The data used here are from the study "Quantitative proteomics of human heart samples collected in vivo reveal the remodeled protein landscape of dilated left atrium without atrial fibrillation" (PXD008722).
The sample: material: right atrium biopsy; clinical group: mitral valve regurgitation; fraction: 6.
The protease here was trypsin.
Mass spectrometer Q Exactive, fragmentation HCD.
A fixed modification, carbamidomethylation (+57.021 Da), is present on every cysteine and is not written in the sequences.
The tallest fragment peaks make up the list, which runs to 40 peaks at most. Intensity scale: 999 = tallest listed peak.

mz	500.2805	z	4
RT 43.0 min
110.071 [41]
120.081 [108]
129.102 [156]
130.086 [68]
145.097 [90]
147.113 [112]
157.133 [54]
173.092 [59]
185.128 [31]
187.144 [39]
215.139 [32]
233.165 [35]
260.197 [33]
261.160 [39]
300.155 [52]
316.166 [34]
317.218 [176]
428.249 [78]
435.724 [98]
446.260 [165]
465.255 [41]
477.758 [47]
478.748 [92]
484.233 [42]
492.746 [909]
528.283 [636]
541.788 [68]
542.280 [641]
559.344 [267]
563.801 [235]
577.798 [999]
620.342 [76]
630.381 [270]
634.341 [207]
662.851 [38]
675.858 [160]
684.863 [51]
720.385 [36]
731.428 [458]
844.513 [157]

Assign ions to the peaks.
y1 = 147.113; y2 = 260.197; y3 = 317.218; y4 = 446.260; y5 = 559.344; y6 = 630.381; y7 = 731.428; y8 = 844.513; b7++ = 435.724; b8++ = 492.746; b9++ = 542.280; b10++ = 577.798; b11++ = 634.341; b12++ = 684.863; b13++ = 720.385; y1-H2O = 129.102; y1-NH3 = 130.086; y4-H2O = 428.249; b8-NH3++ = 484.233; b12-H2O++ = 675.858; a2 = 173.092; internal-AI-CO = 157.133; internal-AI = 185.128; internal-IT-CO = 187.144; internal-IT = 215.139; internal-LEG = 300.155

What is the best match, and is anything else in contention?
AERREVENVAITALEGLK, secure

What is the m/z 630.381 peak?
You are looking at y6 at m/z 630.381, which corresponds to the last 6 residues (ALEGLK), charge 1+.

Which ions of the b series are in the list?
b7, b8, b9, b10, b11, b12 and b13.

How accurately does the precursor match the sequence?
Taking 500.2799 as the calculated m/z, the error equals +1.2 ppm.

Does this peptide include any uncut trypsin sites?
2, namely after R3 and R4.